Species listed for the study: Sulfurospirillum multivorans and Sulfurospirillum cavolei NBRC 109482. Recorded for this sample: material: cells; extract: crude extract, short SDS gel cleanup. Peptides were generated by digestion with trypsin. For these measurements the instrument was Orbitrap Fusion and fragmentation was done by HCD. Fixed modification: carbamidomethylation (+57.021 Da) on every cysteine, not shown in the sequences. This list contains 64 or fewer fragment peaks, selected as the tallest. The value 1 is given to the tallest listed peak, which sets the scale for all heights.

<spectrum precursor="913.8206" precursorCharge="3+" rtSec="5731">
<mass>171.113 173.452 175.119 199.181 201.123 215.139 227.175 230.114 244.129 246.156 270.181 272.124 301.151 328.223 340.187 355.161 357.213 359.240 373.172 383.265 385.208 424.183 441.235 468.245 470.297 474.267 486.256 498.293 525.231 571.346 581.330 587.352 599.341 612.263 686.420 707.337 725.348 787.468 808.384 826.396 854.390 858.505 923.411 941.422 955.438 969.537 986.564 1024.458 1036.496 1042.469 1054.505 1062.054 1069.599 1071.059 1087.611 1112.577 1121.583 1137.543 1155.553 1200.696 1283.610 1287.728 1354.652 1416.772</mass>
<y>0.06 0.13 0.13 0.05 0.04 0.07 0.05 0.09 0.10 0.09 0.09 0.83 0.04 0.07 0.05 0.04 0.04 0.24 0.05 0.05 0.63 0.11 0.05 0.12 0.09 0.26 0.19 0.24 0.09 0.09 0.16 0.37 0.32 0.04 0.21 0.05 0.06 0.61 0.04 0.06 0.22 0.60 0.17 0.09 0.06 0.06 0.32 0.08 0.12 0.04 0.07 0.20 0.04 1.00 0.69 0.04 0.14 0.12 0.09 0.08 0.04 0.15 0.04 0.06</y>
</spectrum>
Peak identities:
m/z 1071.059: y20++
m/z 272.124: b3+
m/z 1087.611: y10+
m/z 385.208: b4+
m/z 787.468: y7+
m/z 858.505: y8+
m/z 587.352: y5+
m/z 599.341: b6+
m/z 986.564: y9+
m/z 474.267: y4+
m/z 359.240: y3+
m/z 498.293: b5+
m/z 686.420: y6+
m/z 1062.054: y20-H2O++
m/z 581.330: b6-H2O+
m/z 1287.728: y12+
m/z 1121.583: y21++
m/z 175.119: y1+
m/z 424.183: internal PPND
m/z 244.129: a3+
m/z 230.114: internal TQ
m/z 270.181: internal GVL
m/z 571.346: a6+
m/z 470.297: a5+
m/z 246.156: y2+
m/z 525.231: internal PPNDT
m/z 1200.696: y11+
m/z 215.139: internal IT
m/z 328.223: internal LIT
m/z 969.537: y9-NH3+
m/z 1416.772: y13+
m/z 383.265: internal GVLI
m/z 199.181: internal LI-CO
m/z 227.175: internal LI
m/z 201.123: internal SL
m/z 1069.599: y10-H2O+
m/z 301.151: internal TQA
m/z 612.263: internal PPNDTS
m/z 357.213: a4+
m/z 1112.577: y21-H2O++
Best hit: DGVLITPPNDTSLESITQATVLDLAR
Estimated probability: 0.99
Other candidates: nothing close
Calculated monoisotopic mass: 2738.4338 Da
Bond coverage: 17 of 25
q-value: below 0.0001
Protein match: Branched-chain-amino-acid aminotransferase (ilvE, A0AA86DX30)
Location: 203-228
Measured neutral mass: 2738.440 Da
Residues whose order the peaks leave open: D1-V3, P7-L13